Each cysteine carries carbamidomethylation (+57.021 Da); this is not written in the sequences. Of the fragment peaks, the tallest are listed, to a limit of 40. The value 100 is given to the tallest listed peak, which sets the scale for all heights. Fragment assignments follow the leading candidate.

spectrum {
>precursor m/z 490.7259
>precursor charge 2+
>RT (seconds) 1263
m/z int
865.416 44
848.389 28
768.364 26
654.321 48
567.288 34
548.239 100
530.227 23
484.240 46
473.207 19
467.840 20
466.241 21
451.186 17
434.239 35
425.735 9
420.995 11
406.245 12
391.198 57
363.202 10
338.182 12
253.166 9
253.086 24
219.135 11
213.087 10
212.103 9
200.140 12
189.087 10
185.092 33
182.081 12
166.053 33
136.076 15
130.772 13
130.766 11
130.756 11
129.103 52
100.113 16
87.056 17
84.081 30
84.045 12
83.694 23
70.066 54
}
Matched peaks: 182.081 (y1), 338.182 (y2), 466.241 (y3), 567.288 (y4), 654.321 (y5), 768.364 (y6), 865.416 (y7), 213.087 (b2), 848.389 (y7-NH3), 185.092 (a2), 70.066 (immonium P), 84.045 (immonium Q-NH3), 87.056 (immonium N), 136.076 (immonium Y)
Best match: DPNSTQRY (prob. 99%)
PTMs: none; Calculated monoisotopic mass: 979.4359 Da; Share of listed intensity explained: 37%; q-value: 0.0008; Protein's organism: Homo sapiens; Precursor neutral mass: 979.437 Da; Residues the ladder does not order: none

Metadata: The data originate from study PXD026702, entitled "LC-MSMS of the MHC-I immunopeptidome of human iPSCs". The sample material stems from Homo sapiens. Cell pellets lysed in detergent buffer, MHC-I complexes immunoprecipitated with W6/32 beads, acid-eluted, peptides desalted on C18 stage tips; nanoLC C18 (56 or 106 min gradient) on Q Exactive HF, positive mode, top-20 DDA. Recorded for this sample: strain: Fibro-iPSC; material: cells; treatment: interferon gamma; dose: 40 ng/mL; time: 72 hours; extract: MHC class I immunoprecipitation (W6/32). No protease was used to prepare these peptides. Spectra were acquired on Q Exactive HF.